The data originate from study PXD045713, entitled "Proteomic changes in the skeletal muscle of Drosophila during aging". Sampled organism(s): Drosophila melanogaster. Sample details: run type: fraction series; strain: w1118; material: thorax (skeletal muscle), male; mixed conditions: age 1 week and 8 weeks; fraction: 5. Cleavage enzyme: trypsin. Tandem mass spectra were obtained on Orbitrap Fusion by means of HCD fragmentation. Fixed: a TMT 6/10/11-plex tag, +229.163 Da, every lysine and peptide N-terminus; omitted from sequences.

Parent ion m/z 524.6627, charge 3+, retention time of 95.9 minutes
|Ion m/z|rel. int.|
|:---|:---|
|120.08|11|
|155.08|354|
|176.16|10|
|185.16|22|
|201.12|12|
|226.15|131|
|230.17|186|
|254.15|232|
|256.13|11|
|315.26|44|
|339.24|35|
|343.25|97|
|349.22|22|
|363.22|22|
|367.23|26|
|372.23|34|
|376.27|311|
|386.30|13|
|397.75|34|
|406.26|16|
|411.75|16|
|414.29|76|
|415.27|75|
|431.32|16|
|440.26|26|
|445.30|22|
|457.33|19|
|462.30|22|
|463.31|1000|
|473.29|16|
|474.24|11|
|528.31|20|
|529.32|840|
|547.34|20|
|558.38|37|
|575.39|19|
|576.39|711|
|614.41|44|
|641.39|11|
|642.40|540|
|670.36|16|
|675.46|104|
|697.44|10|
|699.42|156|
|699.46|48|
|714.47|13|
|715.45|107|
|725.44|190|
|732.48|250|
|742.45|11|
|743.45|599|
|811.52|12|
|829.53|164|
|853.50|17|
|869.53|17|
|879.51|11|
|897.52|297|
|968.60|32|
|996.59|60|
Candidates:
- LADLTPGVLSK | 0.99
Modifications: only the fixed ones | Chemical formula: C66[13C]8H128N14[15N]2O20 | Calculated monoisotopic mass: 1570.9700 Da | Precursor error: -2.4 ppm | Cleavages seen: 10 of 10 | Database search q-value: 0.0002 | Neutral mass: 1570.966 Da
Fragment matches:
376.27	y1
463.31	y2
576.39	y3
675.46	y4
732.48	y5
829.53	y6
415.27	y6²⁺
343.25	b1
414.29	b2
529.32	b3
642.40	b4
743.45	b5
897.52	b7
996.59	b8
445.30	y2-H2O
558.38	y3-H2O
714.47	y5-H2O
715.45	y5-NH3
811.52	y6-H2O
406.26	y6-H2O²⁺
725.44	b5-H2O
879.51	b7-H2O
315.26	a1
386.30	a2
614.41	a4
869.53	a7
968.60	a8
155.08	internal PG
201.12	internal LS
254.15	internal PGV
256.13	internal TPG
367.23	internal PGVL
230.17	intact tag